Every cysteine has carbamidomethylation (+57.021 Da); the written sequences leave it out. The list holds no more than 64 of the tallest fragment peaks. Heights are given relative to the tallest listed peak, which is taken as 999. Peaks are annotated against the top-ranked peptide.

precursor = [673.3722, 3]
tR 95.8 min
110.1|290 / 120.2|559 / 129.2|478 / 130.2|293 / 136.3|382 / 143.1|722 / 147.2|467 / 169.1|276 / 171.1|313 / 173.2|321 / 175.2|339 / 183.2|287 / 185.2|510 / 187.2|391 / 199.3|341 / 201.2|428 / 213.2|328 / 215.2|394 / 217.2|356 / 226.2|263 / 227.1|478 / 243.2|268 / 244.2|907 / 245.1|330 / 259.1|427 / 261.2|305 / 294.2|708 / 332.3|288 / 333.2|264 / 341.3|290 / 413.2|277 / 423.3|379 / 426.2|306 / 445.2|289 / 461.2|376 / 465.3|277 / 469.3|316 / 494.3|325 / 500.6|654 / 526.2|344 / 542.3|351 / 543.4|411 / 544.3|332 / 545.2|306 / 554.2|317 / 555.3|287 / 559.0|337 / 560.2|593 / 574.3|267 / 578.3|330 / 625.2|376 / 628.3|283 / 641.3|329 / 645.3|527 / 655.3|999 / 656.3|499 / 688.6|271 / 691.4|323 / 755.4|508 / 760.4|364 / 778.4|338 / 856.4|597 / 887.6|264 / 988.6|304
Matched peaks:
- 110.1: Imm-H
- 120.2: Imm-F
- 129.2: y1-H2O
- 147.2: y1
- 185.2: a2
- 213.2: b2
- 294.2: y2
- 423.3: y3
- 465.3: b4
- 494.3: y4
- 578.3: b5
- 641.3: y5
- 691.4: b6
- 755.4: y6
- 778.4: b7
- 856.4: y7
Ranked matches:
#1 VIDHLLSIGTLTNFAEFK | very high
Formula: C94H148N22O27
Share of listed intensity explained: 27%
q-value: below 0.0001
Species: Salmonella phage
Observed mass: 2017.095 Da
Stretches of unproven order: V1-I2, D3-H4, I8-L11

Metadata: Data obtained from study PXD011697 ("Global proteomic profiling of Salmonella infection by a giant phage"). The sample analysed here came from Salmonella phage SPN3US. Sample conditions: material: cells; medium: M9CA medium with glucose. Protein cleavage by trypsin. Which instrument? Orbitrap Fusion Lumos. Fragment m/z values are accurate only to about 0.5.